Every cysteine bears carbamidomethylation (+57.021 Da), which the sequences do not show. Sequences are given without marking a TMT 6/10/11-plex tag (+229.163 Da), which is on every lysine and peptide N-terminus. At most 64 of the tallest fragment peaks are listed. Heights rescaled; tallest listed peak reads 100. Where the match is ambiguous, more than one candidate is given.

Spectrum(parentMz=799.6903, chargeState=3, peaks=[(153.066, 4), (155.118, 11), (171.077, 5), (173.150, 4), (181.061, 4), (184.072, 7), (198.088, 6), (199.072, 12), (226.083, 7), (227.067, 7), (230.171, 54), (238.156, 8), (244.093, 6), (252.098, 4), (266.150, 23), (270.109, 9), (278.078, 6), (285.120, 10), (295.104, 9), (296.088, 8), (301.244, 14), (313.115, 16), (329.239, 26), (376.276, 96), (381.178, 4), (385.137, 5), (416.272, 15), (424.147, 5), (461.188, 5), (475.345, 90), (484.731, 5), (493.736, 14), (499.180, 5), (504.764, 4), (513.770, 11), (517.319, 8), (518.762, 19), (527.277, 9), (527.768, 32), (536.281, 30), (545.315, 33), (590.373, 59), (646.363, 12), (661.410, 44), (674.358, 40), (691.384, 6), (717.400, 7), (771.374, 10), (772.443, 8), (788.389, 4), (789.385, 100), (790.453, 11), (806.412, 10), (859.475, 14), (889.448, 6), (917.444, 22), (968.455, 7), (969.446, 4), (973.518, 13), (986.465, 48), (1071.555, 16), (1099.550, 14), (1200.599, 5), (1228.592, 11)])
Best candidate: VSEEDQS(+79.97)LENS(+79.97)EADVK - 99%
Mods: phosphorylation on S7 and phosphorylation on S11
Chemical formula: C87[13C]8H157N21[15N]2O44P2
Calculated monoisotopic mass: 2396.0439 Da
Intensity explained: 67%
Bonds covered: 11 of 15
Protein: ATP-binding cassette sub-family A member 2 (Abca2, P41234)
Protein's organism: Mus musculus
Order not fixed by the main ion series: S7-S11
Fragment ions: 230.171 is intact tag, 244.093 is int(DQ), 301.244 is a1, 329.239 is b1, 376.276 is y1, 416.272 is b2, 475.345 is y2, 517.319 is a3, 545.315 is b3, 590.373 is y3, 646.363 is a4, 661.410 is y4, 674.358 is b4, 771.374 is b5-H2O, 772.443 is y5-H2O, 789.385 is b5, 790.453 is y5, 859.475 is y6-H3PO4, 889.448 is a6, 917.444 is b6, 973.518 is y7-H3PO4, 986.465 is b7-H3PO4, 1099.550 is b8-H3PO4, 1228.592 is b9-H3PO4

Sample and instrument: In terms of species, the sample is from Mus musculus. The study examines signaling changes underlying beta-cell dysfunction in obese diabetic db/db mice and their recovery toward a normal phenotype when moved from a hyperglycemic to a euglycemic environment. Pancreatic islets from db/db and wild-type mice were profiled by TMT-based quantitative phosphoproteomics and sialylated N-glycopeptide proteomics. Experimental condition: strain: C57BL/6J; material: pancreatic islets.